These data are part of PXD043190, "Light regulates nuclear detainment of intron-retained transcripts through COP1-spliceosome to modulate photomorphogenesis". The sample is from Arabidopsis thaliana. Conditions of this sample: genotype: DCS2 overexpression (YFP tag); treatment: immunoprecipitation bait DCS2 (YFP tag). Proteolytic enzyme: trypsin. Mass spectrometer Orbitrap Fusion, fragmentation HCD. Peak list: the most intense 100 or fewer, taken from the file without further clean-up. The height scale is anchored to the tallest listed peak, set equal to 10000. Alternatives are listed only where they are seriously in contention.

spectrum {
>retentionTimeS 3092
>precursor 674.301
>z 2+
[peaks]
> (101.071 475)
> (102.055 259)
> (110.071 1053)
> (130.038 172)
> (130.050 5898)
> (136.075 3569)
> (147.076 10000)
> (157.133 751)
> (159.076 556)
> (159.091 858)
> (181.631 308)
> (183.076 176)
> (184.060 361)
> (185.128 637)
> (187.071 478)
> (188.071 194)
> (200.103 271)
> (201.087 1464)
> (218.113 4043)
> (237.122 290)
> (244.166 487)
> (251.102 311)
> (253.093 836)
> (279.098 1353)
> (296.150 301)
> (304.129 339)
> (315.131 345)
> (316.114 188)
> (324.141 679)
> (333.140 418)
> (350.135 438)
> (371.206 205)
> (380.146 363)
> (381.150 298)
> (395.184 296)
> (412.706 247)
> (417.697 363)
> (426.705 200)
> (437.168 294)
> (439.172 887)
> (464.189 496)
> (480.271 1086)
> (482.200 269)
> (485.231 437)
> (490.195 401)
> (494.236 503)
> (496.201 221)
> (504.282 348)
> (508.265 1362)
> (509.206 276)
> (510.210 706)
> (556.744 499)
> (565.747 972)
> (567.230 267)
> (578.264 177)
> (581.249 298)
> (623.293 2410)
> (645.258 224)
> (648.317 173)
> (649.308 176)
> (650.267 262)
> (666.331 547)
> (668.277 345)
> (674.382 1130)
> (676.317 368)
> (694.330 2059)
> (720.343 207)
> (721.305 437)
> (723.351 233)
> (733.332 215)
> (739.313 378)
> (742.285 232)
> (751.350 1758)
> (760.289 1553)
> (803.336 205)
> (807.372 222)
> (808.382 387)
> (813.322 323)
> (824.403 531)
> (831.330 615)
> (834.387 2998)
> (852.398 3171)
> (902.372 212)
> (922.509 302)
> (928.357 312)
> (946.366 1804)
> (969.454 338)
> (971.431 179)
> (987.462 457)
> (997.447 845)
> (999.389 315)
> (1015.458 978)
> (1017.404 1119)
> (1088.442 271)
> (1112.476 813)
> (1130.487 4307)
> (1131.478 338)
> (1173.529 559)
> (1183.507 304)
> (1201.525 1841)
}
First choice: LAWHDAGTYDAQ (0.99)
Modifications: none | Elemental formula: C60H82N16O20 | Intensity explained: 77% | Backbone bonds with an ion: 10 of 11 | Order taken from the database: L1-A2
Interpreted peaks: 101.071 [immonium Q], 110.071 [immonium H], 130.050 [y1-17], 136.075 [immonium Y], 147.076 [y1], 157.133 [a2], 159.076 [int. GT], 159.091 [immonium W], 185.128 [b2], 187.071 [int. DA], 200.103 [y2-18], 201.087 [y2-17], 218.113 [y2], 251.102 [int. YD-28], 253.093 [int. HD], 279.098 [int. YD], 315.131 [y3-18], 316.114 [y3-17], 333.140 [y3], 350.135 [int. YDA], 371.206 [b3], 380.146 [int. TYD], 381.150 [int. HDAG], 395.184 [int. AWH], 417.697 [b8-18^2], 426.705 [b8^2], 437.168 [int. GTYD], 439.172 [int. WHD], 480.271 [a4], 496.201 [y4], 508.265 [b4], 510.210 [int. AWHD], 556.744 [b10-18^2], 565.747 [b10^2], 623.293 [b5], 666.331 [a6], 676.317 [b6-18], 694.330 [b6], 723.351 [a7], 751.350 [b7], 824.403 [a8], 834.387 [b8-18], 852.398 [b8], 987.462 [a9], 997.447 [b9-18], 1015.458 [b9], 1112.476 [b10-18], 1130.487 [b10], 1173.529 [a11], 1183.507 [b11-18], 1201.525 [b11]